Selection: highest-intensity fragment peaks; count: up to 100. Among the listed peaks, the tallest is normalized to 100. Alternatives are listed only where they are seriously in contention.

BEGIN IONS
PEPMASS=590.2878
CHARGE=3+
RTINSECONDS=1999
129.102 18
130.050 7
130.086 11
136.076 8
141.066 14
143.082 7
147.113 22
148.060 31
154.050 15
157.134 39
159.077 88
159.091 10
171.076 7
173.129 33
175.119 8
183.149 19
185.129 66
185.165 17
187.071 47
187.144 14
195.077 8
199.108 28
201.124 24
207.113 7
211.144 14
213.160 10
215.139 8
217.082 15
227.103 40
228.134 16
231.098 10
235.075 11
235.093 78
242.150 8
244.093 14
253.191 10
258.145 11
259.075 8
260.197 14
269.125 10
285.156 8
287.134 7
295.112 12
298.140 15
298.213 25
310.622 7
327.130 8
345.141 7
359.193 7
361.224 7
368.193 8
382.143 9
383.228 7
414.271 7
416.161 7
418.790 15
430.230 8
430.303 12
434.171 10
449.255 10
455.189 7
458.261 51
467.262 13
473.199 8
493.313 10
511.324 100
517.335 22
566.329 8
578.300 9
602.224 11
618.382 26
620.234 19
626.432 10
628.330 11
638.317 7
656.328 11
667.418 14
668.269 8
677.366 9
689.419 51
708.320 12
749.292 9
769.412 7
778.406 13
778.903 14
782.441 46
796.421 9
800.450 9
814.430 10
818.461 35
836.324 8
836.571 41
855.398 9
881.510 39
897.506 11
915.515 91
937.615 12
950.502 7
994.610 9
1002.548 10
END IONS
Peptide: DAGTQM(+15.99)FSPEATSGLIK (0.99)
Chemical formula: C75H121N19O28S
Matched intensity: 38%
Backbone bonds with an ion: 15 of 16
From protein: Methyl-coenzyme M reductase I subunit beta (mcrB, O27236)
Species: Methanothermobacter thermautotrophicus
Specificity: one end was not made by the enzyme
Fragment annotation: 129.102 [y1-H2O], 130.086 [y1-NH3], 147.113 [y1], 159.077 [a2], 187.071 [b2], 187.144 [y3^2+], 244.093 [b3], 258.145 [internal SGL], 260.197 [y2], 269.125 [internal GTQ-H2O], 287.134 [internal GTQ], 298.140 [internal PEA], 327.130 [b4-H2O], 345.141 [b4], 359.193 [internal TSGL], 382.143 [internal M(+15.99)FS], 430.303 [y4], 434.171 [internal GTQM(+15.99)], 449.255 [y9-H2O^2+], 455.189 [b5-H2O], 458.261 [y9^2+], 473.199 [b5], 517.335 [y5], 602.224 [b6-H2O], 618.382 [y6], 620.234 [b6], 689.419 [y7], 749.292 [b7-H2O], 800.450 [y8-H2O], 818.461 [y8], 836.324 [b8-H2O], 897.506 [y9-H2O], 915.515 [y9], 1002.548 [y10]

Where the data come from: Sample details: organism: SEM1b microbial consortium (Ruminiclostridium thermocellum, Coprothermobacter proteolyticus, Methanothermobacter thermautotrophicus and others); material: cells from culture; medium: spruce cellulose medium; time: 38 h. The enzyme used for digestion was trypsin. Instrument used: Q Exactive. Fragmentation used: HCD.